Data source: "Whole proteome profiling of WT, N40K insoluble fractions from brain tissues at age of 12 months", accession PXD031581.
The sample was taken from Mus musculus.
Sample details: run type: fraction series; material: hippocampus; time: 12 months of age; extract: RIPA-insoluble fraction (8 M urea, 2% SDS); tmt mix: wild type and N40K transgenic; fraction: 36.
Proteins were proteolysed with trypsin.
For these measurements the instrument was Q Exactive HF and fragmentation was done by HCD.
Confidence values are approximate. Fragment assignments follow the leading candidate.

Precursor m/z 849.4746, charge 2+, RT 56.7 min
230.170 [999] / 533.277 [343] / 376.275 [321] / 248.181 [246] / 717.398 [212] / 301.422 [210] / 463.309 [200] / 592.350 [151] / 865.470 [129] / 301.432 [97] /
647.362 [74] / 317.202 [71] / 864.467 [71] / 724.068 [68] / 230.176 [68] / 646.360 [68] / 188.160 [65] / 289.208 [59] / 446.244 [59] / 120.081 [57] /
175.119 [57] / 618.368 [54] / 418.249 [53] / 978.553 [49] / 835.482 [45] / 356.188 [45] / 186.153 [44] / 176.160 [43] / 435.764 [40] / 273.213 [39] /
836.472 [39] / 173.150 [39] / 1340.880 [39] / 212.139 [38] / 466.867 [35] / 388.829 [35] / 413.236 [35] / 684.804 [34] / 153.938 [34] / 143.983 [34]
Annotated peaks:
y1+: 376.275
y2+: 463.309
y3+: 592.350
b1+: 317.202
b2+: 446.244
b3+: 533.277
b4+: 646.360
b5+: 717.398
b6+: 864.467
a1+: 289.208
a2+: 418.249
a4+: 618.368
a6+: 836.472
imm F: 120.081
whole tag: 230.170
Best match: [TMT6plex]-SESIAFIEESK[TMT6plex] (very strong, 99%)
Calculated mass: 1696.9289 Da; Mass error: +3.4 ppm; Matched intensity: 63%; Bonds covered: 9 of 10; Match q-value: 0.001; Organism: Mus musculus; Stretches of unproven order: I7-E8